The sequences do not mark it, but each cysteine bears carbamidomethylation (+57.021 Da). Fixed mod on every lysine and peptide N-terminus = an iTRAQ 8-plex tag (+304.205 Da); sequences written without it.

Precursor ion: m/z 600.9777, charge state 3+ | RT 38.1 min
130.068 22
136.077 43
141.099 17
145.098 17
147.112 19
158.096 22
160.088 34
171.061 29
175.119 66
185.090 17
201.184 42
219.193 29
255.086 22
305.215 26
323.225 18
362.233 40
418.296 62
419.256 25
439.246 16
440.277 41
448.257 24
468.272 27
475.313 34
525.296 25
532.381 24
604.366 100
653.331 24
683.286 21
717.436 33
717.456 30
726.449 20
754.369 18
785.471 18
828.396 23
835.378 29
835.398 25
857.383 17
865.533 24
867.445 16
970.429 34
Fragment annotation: {"175.119": "y1", "653.331": "y5", "754.369": "y6", "867.445": "y7", "419.256": "b1", "835.398": "b4", "136.077": "immonium Y", "305.215": "cleaved tag"}
Sequence: NWDDVLTVDYTR
Confidence: moderate, 75%
Close rivals: n/a
Precursor neutral mass: 1799.911 Da

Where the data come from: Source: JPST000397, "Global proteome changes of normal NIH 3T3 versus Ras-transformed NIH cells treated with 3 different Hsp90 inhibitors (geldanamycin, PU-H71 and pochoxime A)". Sample: Mus musculus. Sample conditions: material: cultured fibroblast cells; time: 24 h treatment; medium: DMEM with 10% fetal bovine serum; mixed in run: normal NIH-3T3 and Ras-transformed NIH-3T3 cells treated with vehicle (DMSO), geldanamycin, PU-H71 or pochoxime A. The proteins underwent trypsin digestion. Recorded on TripleTOF 5600.